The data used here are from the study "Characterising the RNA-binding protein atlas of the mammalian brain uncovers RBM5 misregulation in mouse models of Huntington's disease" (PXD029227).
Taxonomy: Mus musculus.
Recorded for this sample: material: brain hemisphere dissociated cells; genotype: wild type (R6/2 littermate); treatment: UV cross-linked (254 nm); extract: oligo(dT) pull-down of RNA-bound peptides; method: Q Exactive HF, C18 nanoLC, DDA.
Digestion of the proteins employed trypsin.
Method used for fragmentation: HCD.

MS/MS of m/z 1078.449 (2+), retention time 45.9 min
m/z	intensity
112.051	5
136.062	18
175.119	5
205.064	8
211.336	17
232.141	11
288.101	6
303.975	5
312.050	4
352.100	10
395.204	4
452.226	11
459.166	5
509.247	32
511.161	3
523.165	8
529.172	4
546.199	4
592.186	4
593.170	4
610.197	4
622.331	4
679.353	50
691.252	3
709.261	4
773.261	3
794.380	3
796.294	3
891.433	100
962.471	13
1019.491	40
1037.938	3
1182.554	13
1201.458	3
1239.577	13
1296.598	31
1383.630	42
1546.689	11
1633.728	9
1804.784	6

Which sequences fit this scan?
M(ox)GM(ox)GNSYSGGYGAPDGLGGYGR
Confidence in the match: 99%

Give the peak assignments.
m/z 175.119: y1
m/z 205.064: b2
m/z 232.141: y2
m/z 288.101: b3-CH4SO
m/z 352.100: b3
m/z 395.204: y3
m/z 452.226: y4
m/z 459.166: b5-CH4SO
m/z 509.247: y5
m/z 523.165: b5
m/z 546.199: b6-CH4SO
m/z 592.186: b6-H2O
m/z 593.170: b6-NH3
m/z 610.197: b6
m/z 622.331: y6
m/z 679.353: y7
m/z 709.261: b7-CH4SO
m/z 773.261: b7
m/z 794.380: y8
m/z 796.294: b8-CH4SO
m/z 891.433: y9
m/z 962.471: y10
m/z 1019.491: y11
m/z 1182.554: y12
m/z 1201.458: b13-CH4SO
m/z 1239.577: y13
m/z 1296.598: y14
m/z 1383.630: y15
m/z 1546.689: y16
m/z 1633.728: y17
m/z 1804.784: y19

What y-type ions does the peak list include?
y1, y2, y3, y4, y5, y6, y7, y8, y9, y10, y11, y12, y13, y14, y15, y16, y17 and y19.